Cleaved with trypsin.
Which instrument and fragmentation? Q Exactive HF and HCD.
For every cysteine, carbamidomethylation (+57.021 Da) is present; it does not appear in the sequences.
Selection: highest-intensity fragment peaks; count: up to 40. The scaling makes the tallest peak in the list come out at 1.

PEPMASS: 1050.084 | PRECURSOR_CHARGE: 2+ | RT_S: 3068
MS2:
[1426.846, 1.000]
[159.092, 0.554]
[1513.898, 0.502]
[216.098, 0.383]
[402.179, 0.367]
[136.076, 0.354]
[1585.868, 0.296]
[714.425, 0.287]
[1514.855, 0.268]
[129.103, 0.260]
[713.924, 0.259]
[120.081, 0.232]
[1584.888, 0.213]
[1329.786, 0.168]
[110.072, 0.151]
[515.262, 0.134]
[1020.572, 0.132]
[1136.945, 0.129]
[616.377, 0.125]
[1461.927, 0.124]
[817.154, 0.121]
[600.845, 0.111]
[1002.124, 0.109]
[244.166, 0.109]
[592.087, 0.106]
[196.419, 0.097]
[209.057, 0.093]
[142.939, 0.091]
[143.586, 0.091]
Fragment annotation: {"y6+": 616.377, "y10+": 1020.572, "y13+ +PLV": 1329.786, "y14+ +P": 1426.846, "y14++": 713.924, "y15+ +S": 1513.898, "y16+ +A": 1584.888, "b2+ +TN": 216.098, "b3+ +W": 402.179, "b4+ +L": 515.262, "imm(Y)": 136.076, "imm(W)": 159.092, "y14++ M+1": 714.425}
Suggested sequence: TNWLASPPLVVAYALAGTVR - 90%
Modifications: none
Bonds covered: 8 of 19
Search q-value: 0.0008
Precursor neutral mass: 2098.153 Da